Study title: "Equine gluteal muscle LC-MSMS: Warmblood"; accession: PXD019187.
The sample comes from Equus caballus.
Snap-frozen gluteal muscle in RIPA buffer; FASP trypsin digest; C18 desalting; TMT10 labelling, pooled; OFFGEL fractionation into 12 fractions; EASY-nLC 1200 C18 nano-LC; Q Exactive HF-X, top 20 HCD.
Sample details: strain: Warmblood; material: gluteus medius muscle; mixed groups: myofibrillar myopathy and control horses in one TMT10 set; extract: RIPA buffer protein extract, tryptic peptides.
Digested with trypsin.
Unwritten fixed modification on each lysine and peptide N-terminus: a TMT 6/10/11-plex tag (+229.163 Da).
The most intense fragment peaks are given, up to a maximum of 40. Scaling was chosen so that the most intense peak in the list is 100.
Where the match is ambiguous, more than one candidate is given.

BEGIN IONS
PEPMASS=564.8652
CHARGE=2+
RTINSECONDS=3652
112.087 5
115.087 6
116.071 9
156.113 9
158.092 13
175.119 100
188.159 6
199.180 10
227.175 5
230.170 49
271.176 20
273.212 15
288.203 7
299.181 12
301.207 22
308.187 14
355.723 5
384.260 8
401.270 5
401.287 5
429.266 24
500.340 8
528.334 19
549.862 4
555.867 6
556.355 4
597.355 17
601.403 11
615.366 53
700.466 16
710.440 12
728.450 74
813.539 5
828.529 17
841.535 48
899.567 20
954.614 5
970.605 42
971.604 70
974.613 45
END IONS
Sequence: AQVSLLIR [high]
Calculated mass: 1127.7229 Da
Precursor error: -6.3 ppm
Share of listed intensity explained: 71%
Cleavages seen: 7 of 7
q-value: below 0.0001
Measured neutral mass: 1127.716 Da
Stretches of unproven order: none
Annotation: [(112.087, "immonium R-NH3"), (158.092, "y1-NH3"), (175.119, "y1"), (199.180, "LL-CO internal"), (227.175, "LL internal"), (230.170, "tag ion"), (271.176, "y2-NH3"), (273.212, "a1"), (288.203, "y2"), (301.207, "b1"), (384.260, "y3-NH3"), (401.270, "a2"), (401.287, "y3"), (429.266, "b2"), (500.340, "a3"), (528.334, "b3"), (555.867, "precursor-H2O^2+"), (556.355, "precursor-NH3^2+"), (597.355, "b4-H2O"), (601.403, "y5"), (615.366, "b4"), (700.466, "y6"), (710.440, "b5-H2O"), (728.450, "b5"), (813.539, "a6"), (828.529, "y7"), (841.535, "b6"), (954.614, "b7")]